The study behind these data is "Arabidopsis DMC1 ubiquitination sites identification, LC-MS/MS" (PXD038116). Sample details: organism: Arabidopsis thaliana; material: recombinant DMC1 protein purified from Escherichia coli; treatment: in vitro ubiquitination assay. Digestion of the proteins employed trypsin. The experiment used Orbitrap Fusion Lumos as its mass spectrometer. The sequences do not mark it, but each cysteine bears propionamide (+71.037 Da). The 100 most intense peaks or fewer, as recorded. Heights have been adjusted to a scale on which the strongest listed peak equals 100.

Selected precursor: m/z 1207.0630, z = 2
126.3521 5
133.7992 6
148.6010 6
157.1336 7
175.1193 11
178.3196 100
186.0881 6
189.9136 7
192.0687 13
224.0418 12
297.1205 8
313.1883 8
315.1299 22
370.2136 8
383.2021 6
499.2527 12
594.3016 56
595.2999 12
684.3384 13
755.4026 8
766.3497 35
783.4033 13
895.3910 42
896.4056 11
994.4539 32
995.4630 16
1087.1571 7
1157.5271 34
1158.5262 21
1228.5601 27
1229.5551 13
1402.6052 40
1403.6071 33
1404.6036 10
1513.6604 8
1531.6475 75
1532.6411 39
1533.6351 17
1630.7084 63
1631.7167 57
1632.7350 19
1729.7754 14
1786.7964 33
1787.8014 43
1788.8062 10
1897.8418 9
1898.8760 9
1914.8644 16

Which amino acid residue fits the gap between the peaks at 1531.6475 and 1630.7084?
Spacing 99.0609 -> valine (V), residue mass 99.0684.

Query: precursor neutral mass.
By the relation M = (m/z − 1.00728) × 2, M is 2412.111 Da.

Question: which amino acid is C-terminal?
Arginine, symbol R.

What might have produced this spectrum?
* ALQGEQGVVECAYVEGDGQYAR | high, 99%

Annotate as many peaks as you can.
m/z 175.1193: y1
m/z 594.3016: y5
m/z 766.3497: y7
m/z 895.3910: y8
m/z 994.4539: y9
m/z 1157.5271: y10
m/z 1228.5601: y11
m/z 1402.6052: y12
m/z 1531.6475: y13
m/z 1630.7084: y14
m/z 1729.7754: y15
m/z 1786.7964: y16
m/z 1914.8644: y17
m/z 313.1883: b3
m/z 370.2136: b4
m/z 499.2527: b5
m/z 684.3384: b7
m/z 783.4033: b8
m/z 1513.6604: y13-H2O
m/z 1897.8418: y17-NH3
m/z 157.1336: a2
m/z 755.4026: a8
m/z 186.0881: int QG
m/z 297.1205: int QGE-H2O
m/z 315.1299: int QGE
m/z 595.2999: y5 13C
m/z 995.4630: y9 13C
m/z 1158.5262: y10 13C
m/z 1229.5551: y11 13C
m/z 1403.6071: y12 13C
m/z 1404.6036: y12 13C2
m/z 1532.6411: y13 13C
m/z 1533.6351: y13 13C2
m/z 1631.7167: y14 13C
m/z 1787.8014: y16 13C
m/z 1788.8062: y16 13C2

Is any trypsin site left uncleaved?
Zero.

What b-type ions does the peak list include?
b3, b4, b5, b7 and b8.

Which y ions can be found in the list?
y1, y5, y7, y8, y9, y10, y11, y12, y13, y14, y15, y16 and y17.

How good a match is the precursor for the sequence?
Calc. m/z 1207.0581, error +4.1 ppm.